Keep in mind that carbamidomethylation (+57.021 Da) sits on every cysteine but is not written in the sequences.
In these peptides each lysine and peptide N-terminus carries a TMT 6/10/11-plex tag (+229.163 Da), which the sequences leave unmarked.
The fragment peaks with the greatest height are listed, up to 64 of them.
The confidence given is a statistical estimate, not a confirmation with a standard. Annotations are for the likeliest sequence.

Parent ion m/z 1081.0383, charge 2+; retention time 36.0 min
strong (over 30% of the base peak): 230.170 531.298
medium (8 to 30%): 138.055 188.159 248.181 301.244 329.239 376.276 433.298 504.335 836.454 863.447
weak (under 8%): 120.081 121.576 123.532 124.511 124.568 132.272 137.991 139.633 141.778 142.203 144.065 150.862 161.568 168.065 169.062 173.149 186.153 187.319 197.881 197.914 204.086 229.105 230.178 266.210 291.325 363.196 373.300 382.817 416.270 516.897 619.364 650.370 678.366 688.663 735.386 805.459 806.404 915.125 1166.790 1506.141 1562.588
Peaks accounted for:
y1	376.276
y2	433.298
y3	504.335
y4	619.364
y6	805.459
b1	329.239
b2	416.270
b3	531.298
b4	678.366
b5	735.386
b6	863.447
a1	301.244
a4	650.370
immonium F	120.081
intact tag	230.170
Peptide call: VSDFGQM(ox)ASGMSVDAGK - favoured; or VSDFGQMASGM(ox)SVDAGK - outside chance
Source protein: Microtubule-associated protein 2 (Map2, P15146)

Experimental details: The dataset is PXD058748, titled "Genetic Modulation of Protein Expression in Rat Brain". The sample was sourced from Rattus norvegicus. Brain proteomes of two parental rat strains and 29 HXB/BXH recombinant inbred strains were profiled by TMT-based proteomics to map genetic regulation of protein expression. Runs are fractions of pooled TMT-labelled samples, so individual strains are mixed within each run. Conditions of this sample: material: whole brain. Peptides were generated by digestion with trypsin. MS/MS on Orbitrap Fusion, fragmentation by HCD.